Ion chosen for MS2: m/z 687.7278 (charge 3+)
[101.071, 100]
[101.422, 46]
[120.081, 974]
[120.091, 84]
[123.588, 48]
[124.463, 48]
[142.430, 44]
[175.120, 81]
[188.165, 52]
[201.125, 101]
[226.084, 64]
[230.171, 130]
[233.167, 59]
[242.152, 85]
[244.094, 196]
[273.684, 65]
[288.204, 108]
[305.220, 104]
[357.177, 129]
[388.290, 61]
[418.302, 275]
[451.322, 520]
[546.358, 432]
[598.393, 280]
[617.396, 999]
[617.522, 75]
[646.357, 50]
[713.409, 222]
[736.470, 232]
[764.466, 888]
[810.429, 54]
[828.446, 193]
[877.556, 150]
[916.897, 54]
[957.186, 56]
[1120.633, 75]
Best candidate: [TMTpro]-LQAFLQDLDDFK[TMTpro]
Est. probability: 99%
Close rivals: -
Mods: a TMTpro tag on the N-terminus and a TMTpro tag on K12
Elemental formula: C83[13C]14H151N17[15N]4O27
Monoisotopic mass: 2060.1439 Da
Error: +8.5 ppm
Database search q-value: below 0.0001
Protein match: Spectrin beta chain, erythrocytic (Sptb, P15508)
Residues the ladder does not order: Q6-D7
Peak annotations: y1 (451.322), y2 (598.393), y3 (713.409), y4 (828.446), b1 (418.302), b2 (546.358), b3 (617.396), b4 (764.466), b5 (877.556), b7 (1120.633), y4-H2O (810.429), a4 (736.470), int(LQ) (242.152), int(QD) (244.094), int(LQD) (357.177), imm. Q (101.071), imm. F (120.081)

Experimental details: This one is from Mus musculus. Experimental condition: material: medial prefrontal cortex. Proteins were digested with trypsin. Tandem mass spectra were obtained on Orbitrap Fusion Lumos.